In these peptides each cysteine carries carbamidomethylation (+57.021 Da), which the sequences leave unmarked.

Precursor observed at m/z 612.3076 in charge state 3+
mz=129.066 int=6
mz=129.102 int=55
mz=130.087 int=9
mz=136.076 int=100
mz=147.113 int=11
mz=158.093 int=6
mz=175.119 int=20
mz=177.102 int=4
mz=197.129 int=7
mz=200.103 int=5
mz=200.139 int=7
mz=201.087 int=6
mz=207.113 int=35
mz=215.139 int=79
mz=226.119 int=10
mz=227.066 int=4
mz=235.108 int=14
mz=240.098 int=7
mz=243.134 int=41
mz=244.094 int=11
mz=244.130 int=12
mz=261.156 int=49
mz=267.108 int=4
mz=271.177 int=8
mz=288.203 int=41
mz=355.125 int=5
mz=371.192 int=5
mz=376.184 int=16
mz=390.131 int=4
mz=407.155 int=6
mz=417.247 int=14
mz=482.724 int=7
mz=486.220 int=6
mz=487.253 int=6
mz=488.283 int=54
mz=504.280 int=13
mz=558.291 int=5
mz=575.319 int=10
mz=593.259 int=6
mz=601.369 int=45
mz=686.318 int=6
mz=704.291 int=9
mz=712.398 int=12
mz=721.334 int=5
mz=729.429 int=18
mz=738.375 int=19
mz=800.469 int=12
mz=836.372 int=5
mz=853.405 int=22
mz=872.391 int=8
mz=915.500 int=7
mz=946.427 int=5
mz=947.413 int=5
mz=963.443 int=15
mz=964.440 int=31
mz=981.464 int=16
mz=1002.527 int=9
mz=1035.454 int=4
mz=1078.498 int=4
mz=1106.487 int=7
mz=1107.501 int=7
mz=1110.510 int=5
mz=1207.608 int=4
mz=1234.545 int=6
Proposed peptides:
- YAKEHGFSDAQLAELR, probability 0.50
- YAKEHGFSDAQLAEIR, probability 0.50
I/L variants: identical fragment masses.
What each peak is (top candidate): Y immonium (136.076); internal-EL-CO (215.139); y4 (488.283); y5 (601.369); internal-EL (243.134); y2 (288.203); a2 (207.113); y1 (175.119); y6 (729.429); b2 (235.108); y3 (417.247); y7 (800.469); y6-NH3 (712.398); y9 (1002.527); y2-NH3 (271.177); internal-AK (200.139); y8 (915.500); b10 (1106.487); b6 (686.318); b11 (1234.545); y1-NH3 (158.093); internal-AE (201.087); internal-GFSD (407.155); internal-AQ (200.103); b9 (1035.454); a10 (1078.498); internal-EH (267.108)

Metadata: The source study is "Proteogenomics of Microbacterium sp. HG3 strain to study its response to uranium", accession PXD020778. The origin of the sample is Microbacterium sp. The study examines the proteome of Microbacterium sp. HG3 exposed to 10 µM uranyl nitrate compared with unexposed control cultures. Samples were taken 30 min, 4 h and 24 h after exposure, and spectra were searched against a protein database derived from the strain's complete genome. Sample conditions: strain: HG3. Protein digestion was performed with trypsin. MS used: Q Exactive HF.